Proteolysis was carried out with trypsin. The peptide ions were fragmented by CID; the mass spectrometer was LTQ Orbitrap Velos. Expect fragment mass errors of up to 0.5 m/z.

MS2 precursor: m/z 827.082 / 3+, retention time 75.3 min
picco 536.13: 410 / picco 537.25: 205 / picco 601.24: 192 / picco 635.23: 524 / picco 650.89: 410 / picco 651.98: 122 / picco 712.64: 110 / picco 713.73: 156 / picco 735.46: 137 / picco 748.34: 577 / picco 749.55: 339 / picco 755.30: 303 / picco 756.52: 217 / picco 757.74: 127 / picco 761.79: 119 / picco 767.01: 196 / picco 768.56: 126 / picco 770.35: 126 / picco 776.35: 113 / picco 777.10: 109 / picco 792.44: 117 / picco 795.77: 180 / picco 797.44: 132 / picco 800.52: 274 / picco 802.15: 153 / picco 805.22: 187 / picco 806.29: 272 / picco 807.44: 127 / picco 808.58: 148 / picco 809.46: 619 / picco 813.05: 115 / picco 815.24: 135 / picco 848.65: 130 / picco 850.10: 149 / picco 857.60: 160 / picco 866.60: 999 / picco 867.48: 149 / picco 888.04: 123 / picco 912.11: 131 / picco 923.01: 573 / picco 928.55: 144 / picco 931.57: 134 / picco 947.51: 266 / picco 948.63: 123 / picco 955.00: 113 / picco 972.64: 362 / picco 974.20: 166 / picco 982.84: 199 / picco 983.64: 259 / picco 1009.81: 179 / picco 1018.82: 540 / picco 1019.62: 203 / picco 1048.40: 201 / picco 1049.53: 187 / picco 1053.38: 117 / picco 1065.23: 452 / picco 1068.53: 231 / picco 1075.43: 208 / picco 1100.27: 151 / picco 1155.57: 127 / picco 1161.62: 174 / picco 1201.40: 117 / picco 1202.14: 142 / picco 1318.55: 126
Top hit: TNDIAGDGTTTATVLTQAIVNAGM(ox)K
Posterior probability: 0.90
Modifications: oxidation on M24
Monoisotopic mass: 2478.2272 Da
Share of listed intensity explained: 43%
Observed mass: 2478.224 Da
Order not fixed by the main ion series: T1-I4, G6-V14, Q17-A18, N21-A22, G23-K25
What each peak is: y5 (536.13), y6 +V (635.23), y7 +I (748.34), y9 +QA (947.51), y10 +T (1048.40), y11 +L (1161.62), y20(2+) (982.84), y21(2+) +A (1018.82), b14 (1318.55), b16(2+) +LT (767.01), b18(2+) +QA (866.60), b19(2+) +I (923.01), b20(2+) +V (972.64), b22(2+) +NA (1065.23), b14-H2O(2+) (650.89), y9 isotope (948.63)